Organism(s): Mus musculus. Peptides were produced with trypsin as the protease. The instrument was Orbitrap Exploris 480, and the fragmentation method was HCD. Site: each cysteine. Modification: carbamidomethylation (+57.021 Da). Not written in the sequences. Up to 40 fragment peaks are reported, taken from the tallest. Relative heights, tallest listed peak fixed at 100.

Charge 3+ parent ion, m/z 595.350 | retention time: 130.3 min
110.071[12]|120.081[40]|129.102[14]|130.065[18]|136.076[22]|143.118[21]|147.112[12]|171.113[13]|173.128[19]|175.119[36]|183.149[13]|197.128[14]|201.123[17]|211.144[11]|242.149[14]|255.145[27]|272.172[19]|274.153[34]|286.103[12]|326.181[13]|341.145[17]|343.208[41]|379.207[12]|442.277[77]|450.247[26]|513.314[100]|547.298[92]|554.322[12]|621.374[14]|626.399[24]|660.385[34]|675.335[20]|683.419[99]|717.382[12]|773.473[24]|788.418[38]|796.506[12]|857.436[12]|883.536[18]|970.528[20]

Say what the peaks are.
- 513.314: y5+
- 683.419: y7+
- 442.277: y4+
- 343.208: y3+
- 788.418: b7+
- 175.119: y1+
- 255.145: y2-NH3+
- 626.399: y6+
- 136.076: imm. Y
- 143.118: internal LG-CO
- 675.335: internal PITEYA
- 970.528: b9-H2O+
- 173.128: internal LS-CO
- 272.172: y2+
- 883.536: y9+
- 201.123: internal LS
- 242.149: internal GLA
- 171.113: internal LG
- 326.181: y3-NH3+
- 183.149: a2+
- 554.322: b5+
- 796.506: y8+
- 717.382: b6+
- 211.144: b2+

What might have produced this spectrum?
- LPITEYALSLGLAVAPR: 0.99

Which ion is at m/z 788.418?
The signal at m/z 788.418 corresponds to b7+, namely the first 7 residues (LPITEYA), charge 1+.

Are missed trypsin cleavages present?
No site was missed.

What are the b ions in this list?
b2, b5, b6 and b7.